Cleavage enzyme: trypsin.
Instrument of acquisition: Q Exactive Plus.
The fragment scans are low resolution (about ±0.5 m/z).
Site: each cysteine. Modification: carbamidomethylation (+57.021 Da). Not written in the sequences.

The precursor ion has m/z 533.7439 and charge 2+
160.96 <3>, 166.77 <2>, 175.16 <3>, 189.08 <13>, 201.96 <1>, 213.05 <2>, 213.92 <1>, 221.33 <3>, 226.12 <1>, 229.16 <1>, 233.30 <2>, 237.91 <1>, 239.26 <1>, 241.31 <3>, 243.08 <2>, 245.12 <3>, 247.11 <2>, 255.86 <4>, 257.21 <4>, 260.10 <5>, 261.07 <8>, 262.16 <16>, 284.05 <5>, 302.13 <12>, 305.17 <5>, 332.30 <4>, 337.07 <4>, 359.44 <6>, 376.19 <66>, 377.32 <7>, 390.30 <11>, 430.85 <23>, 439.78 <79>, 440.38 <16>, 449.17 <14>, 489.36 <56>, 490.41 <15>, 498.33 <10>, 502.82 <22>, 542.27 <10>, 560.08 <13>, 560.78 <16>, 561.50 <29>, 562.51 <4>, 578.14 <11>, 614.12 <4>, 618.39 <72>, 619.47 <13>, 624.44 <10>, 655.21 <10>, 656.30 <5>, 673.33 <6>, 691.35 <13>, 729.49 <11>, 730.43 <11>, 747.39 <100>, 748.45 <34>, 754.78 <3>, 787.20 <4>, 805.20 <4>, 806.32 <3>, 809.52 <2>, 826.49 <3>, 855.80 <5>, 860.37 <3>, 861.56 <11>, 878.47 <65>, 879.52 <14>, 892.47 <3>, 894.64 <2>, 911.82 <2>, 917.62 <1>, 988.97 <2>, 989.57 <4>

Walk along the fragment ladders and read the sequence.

For precursor m/z 533.7439 and charge 2+: neutral mass 1065.473 Da.

y series, read from the C-terminus, starting from water plus a proton (19.018):
y1 175.16: +156.14 = R
y2 262.16: +87.00 = S
y3 376.19: +114.03 = N
y4 489.36: +113.17 = L/I
y5 618.39: +129.03 = E
Difference between MH+ and the last y ion: 448.09 = a gap, not read here

b ions, from the N-terminus, starting at a proton (1.007):
b ion 302.13: +301.12 = possibly D + W
b ion 449.17: +147.04 = F
b ion 578.14: +128.97 = E
b ion 691.35: +113.21 = L/I
b ion 892.47: +201.12 = possibly N + S
Difference between MH+ less water and the last b ion: 156.00 = R

The steps fix <301.12>FELNSR, where a mass stands for residues that they leave open. Mass does not tell L from I, so L stands for either.

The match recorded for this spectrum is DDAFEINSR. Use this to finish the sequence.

DDA accounts for the 301.12 gap (calc. 301.091).
Its calculated mass is 1065.473 Da, and the precursor gives 1065.473.

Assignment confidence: confident, 99%
Matched peaks: y1 at 175.16, b2-H2O at 213.05, y2 at 262.16, b3-H2O at 284.05, b3 at 302.13, y3 at 376.19, y3+i at 377.32, b4 at 449.17, y4 at 489.36, y4+i at 490.41, b5 at 578.14, y5 at 618.39, y5+i at 619.47, b6-H2O at 673.33, b6 at 691.35, b8 at 892.47